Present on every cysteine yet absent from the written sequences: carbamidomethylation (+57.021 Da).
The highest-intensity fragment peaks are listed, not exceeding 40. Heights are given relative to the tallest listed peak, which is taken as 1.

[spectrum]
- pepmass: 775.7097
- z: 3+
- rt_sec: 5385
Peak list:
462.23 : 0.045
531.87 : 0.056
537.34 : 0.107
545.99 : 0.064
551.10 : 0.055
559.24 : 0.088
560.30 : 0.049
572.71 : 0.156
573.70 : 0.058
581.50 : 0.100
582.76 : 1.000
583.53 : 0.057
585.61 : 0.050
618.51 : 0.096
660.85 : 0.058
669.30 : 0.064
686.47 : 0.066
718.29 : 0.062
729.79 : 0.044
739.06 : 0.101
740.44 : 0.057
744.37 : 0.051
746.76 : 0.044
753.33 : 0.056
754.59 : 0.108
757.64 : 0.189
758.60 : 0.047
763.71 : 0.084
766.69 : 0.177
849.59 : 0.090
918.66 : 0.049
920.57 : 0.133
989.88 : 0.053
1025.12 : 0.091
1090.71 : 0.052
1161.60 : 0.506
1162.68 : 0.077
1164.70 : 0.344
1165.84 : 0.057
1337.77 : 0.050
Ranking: {"ANSGHPGLPMGAAPM[Oxidation]AYTLWTR[Label:13C(6)15N(4)]": "fairly confident, 90%"}
Modifications: oxidation on M15 and a heavy SILAC label on R22 | Formula: C96[13C]6H155N25[15N]4O29S2 | Calculated monoisotopic mass: 2324.1070 Da | Mass error: +0.1 ppm | Share of listed intensity explained: 62% | Cleavages seen: 5 of 21 | Stretches of unproven order: A1-A12, P14-M15, T18-R22
Identified fragments: 686.47 -> y5 | 849.59 -> y6 +Y | 920.57 -> y7 +A | 1164.70 -> y9 +PM[Oxidation] | 582.76 -> y9++ | 618.51 -> y10++ +A | 1090.71 -> b12 | 545.99 -> b12++ | 1161.60 -> b13 +A | 581.50 -> b13++ | 918.66 -> b19-H2O++ | 572.71 -> b13-H2O++ or b13-NH3++ | 739.06 -> b16++ or y13-H2O++ | 1162.68 -> b13 isotope | 1165.84 -> y9 isotope

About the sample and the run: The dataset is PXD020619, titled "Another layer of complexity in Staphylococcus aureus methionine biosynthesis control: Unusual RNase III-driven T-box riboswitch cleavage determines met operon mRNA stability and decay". Species of origin: Staphylococcus aureus subsp. aureus str. Newman. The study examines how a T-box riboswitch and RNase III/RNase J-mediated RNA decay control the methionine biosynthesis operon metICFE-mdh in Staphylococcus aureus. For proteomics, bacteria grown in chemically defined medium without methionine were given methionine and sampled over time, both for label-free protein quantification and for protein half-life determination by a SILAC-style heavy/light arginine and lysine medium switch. Digestion was done with trypsin. Spectra were acquired by CID fragmentation. MS2 resolution: low (0.5 m/z tolerance).